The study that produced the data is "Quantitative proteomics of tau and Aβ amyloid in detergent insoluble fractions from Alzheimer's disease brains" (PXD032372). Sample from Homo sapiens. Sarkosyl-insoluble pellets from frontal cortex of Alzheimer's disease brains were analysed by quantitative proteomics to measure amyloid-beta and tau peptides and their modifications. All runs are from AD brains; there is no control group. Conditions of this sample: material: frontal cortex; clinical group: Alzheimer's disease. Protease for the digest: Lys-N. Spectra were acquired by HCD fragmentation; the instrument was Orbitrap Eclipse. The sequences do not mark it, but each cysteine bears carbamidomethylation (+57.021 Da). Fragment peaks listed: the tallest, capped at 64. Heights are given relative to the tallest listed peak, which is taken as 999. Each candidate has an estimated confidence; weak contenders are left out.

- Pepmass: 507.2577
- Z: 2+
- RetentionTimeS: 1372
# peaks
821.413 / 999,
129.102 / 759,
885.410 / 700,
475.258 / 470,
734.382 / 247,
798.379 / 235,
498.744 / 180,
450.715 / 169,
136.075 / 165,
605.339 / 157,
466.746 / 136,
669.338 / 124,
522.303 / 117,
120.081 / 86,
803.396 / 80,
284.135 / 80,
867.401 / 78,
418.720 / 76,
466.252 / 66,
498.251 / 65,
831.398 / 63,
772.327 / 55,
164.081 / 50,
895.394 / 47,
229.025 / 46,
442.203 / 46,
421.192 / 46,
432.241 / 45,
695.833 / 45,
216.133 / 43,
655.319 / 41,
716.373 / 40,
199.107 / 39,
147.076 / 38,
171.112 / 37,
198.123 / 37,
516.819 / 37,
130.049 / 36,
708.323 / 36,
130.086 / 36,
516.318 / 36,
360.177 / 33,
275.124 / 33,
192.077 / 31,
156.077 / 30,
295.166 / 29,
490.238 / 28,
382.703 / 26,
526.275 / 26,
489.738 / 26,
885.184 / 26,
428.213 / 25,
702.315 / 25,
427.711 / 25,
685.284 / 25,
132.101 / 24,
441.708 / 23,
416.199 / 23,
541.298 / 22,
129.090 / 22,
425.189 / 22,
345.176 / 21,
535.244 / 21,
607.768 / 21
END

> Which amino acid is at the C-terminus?
Residue: leucine or isoleucine (L/I).

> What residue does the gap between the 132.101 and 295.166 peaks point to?
The gap amounts to 163.065; the matching residue is tyrosine (Y) at residue mass 163.063.

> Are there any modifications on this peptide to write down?
Yes, record oxidation on M4.

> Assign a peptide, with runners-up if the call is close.
KSEM[Oxidation]ARYL
Conf.: almost certain

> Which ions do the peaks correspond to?
y7-CH4SO = 821.413; y7 = 885.410; precursor-CH4SO++ = 475.258; y6-CH4SO = 734.382; y6 = 798.379; precursor-NH3++ = 498.744; imm(Y) = 136.075; y5-CH4SO = 605.339; y5 = 669.338; y4 = 522.303; y7-H2O = 867.401; precursor-H2O++ = 498.251; b2 = 216.133; b2-NH3 = 199.107; b2-H2O = 198.123; b6++ = 360.177; y2 = 295.166; b4-CH4SO = 428.213; b6-NH3 = 702.315; y1 = 132.101; b7++ = 441.708; b3 = 345.176

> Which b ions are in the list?
b2, b3, b6 and b7.